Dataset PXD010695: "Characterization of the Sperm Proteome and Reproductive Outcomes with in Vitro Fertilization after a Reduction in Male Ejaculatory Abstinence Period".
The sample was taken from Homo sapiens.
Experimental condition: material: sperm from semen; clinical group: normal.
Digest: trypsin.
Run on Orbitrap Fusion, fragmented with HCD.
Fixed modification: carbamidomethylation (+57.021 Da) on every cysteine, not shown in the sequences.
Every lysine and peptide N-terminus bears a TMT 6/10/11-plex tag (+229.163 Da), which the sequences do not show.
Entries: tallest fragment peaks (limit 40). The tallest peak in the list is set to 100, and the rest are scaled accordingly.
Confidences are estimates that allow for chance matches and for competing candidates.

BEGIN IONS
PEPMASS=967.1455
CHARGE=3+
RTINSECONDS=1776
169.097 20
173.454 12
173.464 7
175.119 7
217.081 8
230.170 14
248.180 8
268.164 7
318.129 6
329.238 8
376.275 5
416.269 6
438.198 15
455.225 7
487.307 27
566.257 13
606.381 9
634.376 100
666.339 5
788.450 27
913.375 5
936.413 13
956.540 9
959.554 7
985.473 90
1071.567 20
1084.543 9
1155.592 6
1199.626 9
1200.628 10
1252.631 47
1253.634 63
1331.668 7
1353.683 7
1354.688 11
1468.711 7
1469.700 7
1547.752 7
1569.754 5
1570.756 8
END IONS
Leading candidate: VSAFPGPADQMTDTPAVPSTFYSQR - 0.99
Calculated mass: 2898.4061 Da; Explained intensity: 85%; Cleavages seen: 15 of 24; Protein: Centrosome-associated protein ALMS1 (ALMS1, Q8TCU4); Protein positions: 1076-1100; Taxon: Homo sapiens; Observed mass: 2898.415 Da; Order taken from the database: P5-G6, P7-A8, P15-A16, P18-Q24
Annotation: 169.097 [internal PA], 175.119 [y1+], 217.081 [internal TD], 230.170 [tag ion], 268.164 [internal PAV], 318.129 [internal TDT], 329.238 [b1+], 416.269 [b2+], 438.198 [internal PGPAD], 487.307 [b3+], 566.257 [internal PGPADQ], 606.381 [a4+], 634.376 [b4+], 788.450 [b6+], 956.540 [b8+], 985.473 [y8+], 1071.567 [b9+], 1084.543 [y9+], 1199.626 [b10+], 1200.628 [b10+ M+1], 1252.631 [y11+], 1253.634 [y11+ M+1], 1353.683 [y12+], 1354.688 [y12+ M+1], 1468.711 [y13+], 1569.754 [y14+], 1570.756 [y14+ M+1]